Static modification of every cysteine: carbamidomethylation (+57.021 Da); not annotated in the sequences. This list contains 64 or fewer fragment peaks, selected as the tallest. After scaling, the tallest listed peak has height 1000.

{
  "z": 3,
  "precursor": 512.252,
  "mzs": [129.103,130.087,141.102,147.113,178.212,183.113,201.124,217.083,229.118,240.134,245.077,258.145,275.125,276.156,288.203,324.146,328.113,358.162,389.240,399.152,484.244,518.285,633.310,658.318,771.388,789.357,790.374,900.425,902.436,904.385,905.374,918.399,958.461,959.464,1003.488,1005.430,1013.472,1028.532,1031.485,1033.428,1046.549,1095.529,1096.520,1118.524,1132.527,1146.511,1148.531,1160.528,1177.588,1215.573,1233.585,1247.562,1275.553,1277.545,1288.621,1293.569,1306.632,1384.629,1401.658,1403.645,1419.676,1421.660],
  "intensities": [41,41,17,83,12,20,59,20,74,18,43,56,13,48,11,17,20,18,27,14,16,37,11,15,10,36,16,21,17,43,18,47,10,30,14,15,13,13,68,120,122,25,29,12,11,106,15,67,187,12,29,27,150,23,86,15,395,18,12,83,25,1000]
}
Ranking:
#1 IDEMGTRVDELEK - very strong
Matched intensity: 70%
Backbone bonds with an ion: 9 of 12
Neutral mass: 1533.734 Da
Interpreted peaks: 129.10 -> y1-18, 130.09 -> y1-17, 147.11 -> y1, 201.12 -> a2, 217.08 -> internal-DE-28, 229.12 -> b2, 245.08 -> internal-DE, 258.15 -> y2-18, 276.16 -> y2, 358.16 -> b3, 389.24 -> y3, 518.29 -> y4, 633.31 -> y5, 902.44 -> b8, 1028.53 -> y9-18, 1046.55 -> y9, 1118.52 -> a10, 1146.51 -> b10, 1177.59 -> y10, 1288.62 -> y11-18, 1306.63 -> y11, 1403.65 -> y12-18, 1421.66 -> y12

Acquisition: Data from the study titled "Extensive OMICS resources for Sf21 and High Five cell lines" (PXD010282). Species listed for the study: Spodoptera frugiperda and Trichoplusia ni. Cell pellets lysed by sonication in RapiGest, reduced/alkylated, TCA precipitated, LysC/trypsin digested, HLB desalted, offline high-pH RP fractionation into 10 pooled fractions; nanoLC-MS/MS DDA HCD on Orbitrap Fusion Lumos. Sample conditions: strain: High Five; material: cells; extract: tryptic peptides, high pH reversed-phase prefractionated; method: MaxQuant Andromeda peak list, HCD FTMS. The protease here was trypsin. Multiply charged fragments may be listed at their singly charged m/z, since the data were charge-deconvoluted.